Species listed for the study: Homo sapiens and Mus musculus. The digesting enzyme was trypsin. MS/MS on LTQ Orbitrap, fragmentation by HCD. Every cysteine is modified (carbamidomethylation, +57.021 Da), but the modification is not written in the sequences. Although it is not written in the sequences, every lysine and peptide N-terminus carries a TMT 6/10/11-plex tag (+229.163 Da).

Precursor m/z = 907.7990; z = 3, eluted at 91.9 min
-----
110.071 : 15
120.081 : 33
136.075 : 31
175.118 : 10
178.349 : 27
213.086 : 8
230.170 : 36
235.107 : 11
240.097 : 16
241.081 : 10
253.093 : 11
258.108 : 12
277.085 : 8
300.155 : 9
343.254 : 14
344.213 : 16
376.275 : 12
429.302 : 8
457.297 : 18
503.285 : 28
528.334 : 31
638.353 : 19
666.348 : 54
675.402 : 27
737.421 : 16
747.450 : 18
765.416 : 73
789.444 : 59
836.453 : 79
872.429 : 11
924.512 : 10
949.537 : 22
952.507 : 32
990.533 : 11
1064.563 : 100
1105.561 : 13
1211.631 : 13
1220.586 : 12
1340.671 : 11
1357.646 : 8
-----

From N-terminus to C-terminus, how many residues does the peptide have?
Its length is 21 residues.

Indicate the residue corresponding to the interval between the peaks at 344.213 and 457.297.
Subtraction gives 113.084, which matches the residue mass of leucine or isoleucine (L/I) (113.084).

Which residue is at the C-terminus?
Arginine, i.e. R.

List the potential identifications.
* NIAFNYILADHDDQDVVLFNR | 0.99

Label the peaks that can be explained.
imm(H): 110.071
imm(F): 120.081
imm(Y): 136.075
y1: 175.118
tag ion: 230.170
internal LAD: 300.155
b1: 344.213
a2: 429.302
b2: 457.297
b3: 528.334
b4: 675.402
y6: 747.450
b5: 789.444
a6: 924.512
b6: 952.507
y8: 990.533
y9: 1105.561
y10: 1220.586
y11: 1357.646

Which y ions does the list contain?
y1, y6, y8, y9, y10 and y11.

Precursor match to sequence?
Theoretical m/z 907.7993; mass error -0.3 ppm.

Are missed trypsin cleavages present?
Missed sites: 0.

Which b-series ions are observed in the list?
b1, b2, b3, b4, b5 and b6.